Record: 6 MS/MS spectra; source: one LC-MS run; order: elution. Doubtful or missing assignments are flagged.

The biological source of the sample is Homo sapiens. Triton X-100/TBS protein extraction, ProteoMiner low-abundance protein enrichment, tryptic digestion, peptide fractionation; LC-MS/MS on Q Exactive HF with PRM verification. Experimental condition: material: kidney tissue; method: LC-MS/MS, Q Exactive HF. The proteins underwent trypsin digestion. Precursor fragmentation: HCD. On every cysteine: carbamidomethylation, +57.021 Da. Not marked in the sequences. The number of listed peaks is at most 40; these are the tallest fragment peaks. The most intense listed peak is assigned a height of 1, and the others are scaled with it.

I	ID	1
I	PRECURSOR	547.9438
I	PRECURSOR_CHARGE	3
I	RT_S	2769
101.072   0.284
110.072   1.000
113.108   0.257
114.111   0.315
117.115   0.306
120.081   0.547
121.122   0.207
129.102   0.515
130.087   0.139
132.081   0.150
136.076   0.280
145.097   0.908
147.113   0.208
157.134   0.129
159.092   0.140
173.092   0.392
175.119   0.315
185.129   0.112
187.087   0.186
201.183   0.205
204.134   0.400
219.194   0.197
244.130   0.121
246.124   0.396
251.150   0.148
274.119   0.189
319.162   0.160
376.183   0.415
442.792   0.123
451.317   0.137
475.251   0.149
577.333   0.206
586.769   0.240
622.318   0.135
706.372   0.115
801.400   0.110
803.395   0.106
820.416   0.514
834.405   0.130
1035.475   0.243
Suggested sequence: TAAILHGGSPDFVGN[Deamidated]GK
Match confidence: 0.99
PTMs: deamidation on N15; Monoisotopic mass: 1640.8158 Da; Bonds covered: 11 of 16; Measured neutral mass: 1640.810 Da
Assigned peaks: imm. H 110.072, a2 145.097, imm. F 120.081, y1-H2O 129.102, y4 376.183, y2 204.134, b2 173.092, y11 1035.475, y12(2+) 586.769, y1 147.113, y3 319.162, y5 475.251, internal-LH 251.150, y1-NH3 130.087, y6 622.318, y8 834.405, internal-AI-CO 157.134, b3 244.130, internal-AI 185.129

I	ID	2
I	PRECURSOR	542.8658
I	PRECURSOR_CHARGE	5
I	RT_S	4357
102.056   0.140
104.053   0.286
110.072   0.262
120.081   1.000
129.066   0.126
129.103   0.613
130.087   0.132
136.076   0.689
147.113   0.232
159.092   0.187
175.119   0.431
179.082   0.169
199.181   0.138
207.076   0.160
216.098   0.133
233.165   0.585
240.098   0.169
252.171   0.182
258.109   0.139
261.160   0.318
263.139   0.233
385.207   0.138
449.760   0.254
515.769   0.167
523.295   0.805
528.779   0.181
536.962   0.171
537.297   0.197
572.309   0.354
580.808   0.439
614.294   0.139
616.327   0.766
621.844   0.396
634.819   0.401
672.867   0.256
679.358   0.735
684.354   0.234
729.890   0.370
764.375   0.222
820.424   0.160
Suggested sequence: EQIWGYMESQNLADFPRPVHHR
Match confidence: 0.90
PTMs: none; Monoisotopic mass: 2709.2870 Da; Bonds covered: 9 of 21; Measured neutral mass: 2709.293 Da
Assigned peaks: imm. F 120.081, y8(2+) 523.295, y10(2+) 616.327, imm. Y 136.076, y9(2+) 580.808, y1 175.119, y12(2+) 729.890, imm. M 104.053, imm. H 110.072, y11(2+) 672.867, y7(2+) 449.760, imm. W 159.092, b2-H2O 240.098, a1 102.056, b2 258.109, b5 614.294, internal-SQ 216.098

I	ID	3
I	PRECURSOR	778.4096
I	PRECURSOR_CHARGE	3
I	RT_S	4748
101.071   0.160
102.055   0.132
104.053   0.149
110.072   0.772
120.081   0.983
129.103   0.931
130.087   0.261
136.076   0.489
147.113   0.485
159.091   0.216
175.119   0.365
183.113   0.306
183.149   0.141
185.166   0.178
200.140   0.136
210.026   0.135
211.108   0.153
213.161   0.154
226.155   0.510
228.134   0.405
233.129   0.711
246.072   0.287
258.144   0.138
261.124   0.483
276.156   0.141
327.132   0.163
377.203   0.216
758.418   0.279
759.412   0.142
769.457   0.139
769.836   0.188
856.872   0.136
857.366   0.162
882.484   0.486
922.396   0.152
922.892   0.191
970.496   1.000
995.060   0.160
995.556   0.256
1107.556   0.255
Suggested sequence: [Carbamyl]-DSVPKPSVLFLHPDLGVGGAER
Match confidence: 0.90
PTMs: carbamylation on the N-terminus; Monoisotopic mass: 2332.2175 Da; Bonds covered: 7 of 21; Measured neutral mass: 2332.207 Da
Assigned peaks: y10 970.496, imm. F 120.081, imm. H 110.072, y17(2+) 882.484, y1 175.119, b2 246.072, y8 758.418, y19(2+)+i 995.556, y11 1107.556, b3-H2O 327.132, y19(2+) 995.060, imm. E 102.055

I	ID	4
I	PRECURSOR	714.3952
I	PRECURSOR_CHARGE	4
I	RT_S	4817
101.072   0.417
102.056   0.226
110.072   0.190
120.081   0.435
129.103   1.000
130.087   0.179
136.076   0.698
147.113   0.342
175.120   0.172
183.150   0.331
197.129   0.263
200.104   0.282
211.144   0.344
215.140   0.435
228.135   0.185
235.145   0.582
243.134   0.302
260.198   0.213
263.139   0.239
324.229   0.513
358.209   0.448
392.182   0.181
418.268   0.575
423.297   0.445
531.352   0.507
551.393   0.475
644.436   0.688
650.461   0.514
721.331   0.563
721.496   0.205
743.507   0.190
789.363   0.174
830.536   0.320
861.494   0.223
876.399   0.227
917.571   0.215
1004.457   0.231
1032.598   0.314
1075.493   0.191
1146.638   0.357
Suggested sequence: KVPILVAQEGESSQQLNDSSVIISALK as its M+1 isotope
Match confidence: 0.90
PTMs: none; Monoisotopic mass: 2852.5495 Da; Bonds covered: 13 of 26; Measured neutral mass: 2853.552 Da (M+1 peak)
Assigned peaks: y1-H2O 129.103, y6 644.436, y4 418.268, b6 650.461, internal-PIL 324.229, y5 531.352, b5 551.393, internal-VPIL 423.297, imm. Q 101.072, y11 1146.638, b2-NH3 211.144, y1 147.113, y8 830.536, y10 1032.598, imm. E 102.056, y9 917.571, y2 260.198, b7 721.496, y7 743.507, y1-NH3 130.087

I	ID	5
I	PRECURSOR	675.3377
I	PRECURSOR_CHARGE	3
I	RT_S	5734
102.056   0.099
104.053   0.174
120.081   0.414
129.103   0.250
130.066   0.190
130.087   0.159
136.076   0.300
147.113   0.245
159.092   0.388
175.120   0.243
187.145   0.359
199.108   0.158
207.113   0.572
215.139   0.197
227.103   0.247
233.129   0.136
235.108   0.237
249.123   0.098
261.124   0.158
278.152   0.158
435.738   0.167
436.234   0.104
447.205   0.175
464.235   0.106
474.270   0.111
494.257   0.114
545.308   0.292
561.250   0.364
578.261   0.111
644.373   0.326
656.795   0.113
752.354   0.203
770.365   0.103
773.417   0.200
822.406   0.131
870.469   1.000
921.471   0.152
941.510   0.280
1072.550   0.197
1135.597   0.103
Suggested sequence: SFIGTPYWMAPEVAAVER
Match confidence: 0.99
PTMs: none; Monoisotopic mass: 2022.9873 Da; Bonds covered: 9 of 17; Measured neutral mass: 2022.991 Da
Assigned peaks: y8 870.469, a2 207.113, imm. F 120.081, imm. W 159.092, y6 644.373, imm. Y 136.076, y5 545.308, y9 941.510, internal-PE 227.103, y1 175.120, b2 235.108, y7 773.417, y10 1072.550, internal-PYW 447.205, imm. M 104.053, y8(2+) 435.738, internal-TP 199.108, internal-PY 261.124, internal-PY-CO 233.129, y4 474.270, imm. E 102.056

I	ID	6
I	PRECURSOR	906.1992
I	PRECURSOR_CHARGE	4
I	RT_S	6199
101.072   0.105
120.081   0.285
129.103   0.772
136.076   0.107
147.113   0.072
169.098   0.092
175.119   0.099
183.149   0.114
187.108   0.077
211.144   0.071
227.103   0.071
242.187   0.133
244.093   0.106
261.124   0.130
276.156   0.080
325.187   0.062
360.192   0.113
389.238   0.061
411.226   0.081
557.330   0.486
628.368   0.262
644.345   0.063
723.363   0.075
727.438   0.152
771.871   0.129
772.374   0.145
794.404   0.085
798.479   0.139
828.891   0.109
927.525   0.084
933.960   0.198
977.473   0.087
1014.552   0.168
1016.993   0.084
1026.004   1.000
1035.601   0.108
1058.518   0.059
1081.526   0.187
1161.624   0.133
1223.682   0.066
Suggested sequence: ATNPFLNETLQDVQPSPINPFSAFFEEQERR
Match confidence: 0.60
Other possibilities: other - 0.40
Measured neutral mass: 3620.768 Da
Assigned peaks: y17(2+) 1026.004, imm. F 120.081, y15(2+) 933.960, y18-NH3(2+) 1081.526, y12(2+)+i 772.374, y12(2+) 771.871, y13(2+) 828.891, imm. Q 101.072, y1 175.119, y16(2+) 977.473, y17-H2O(2+) 1016.993, b6 644.345, internal-VQP 325.187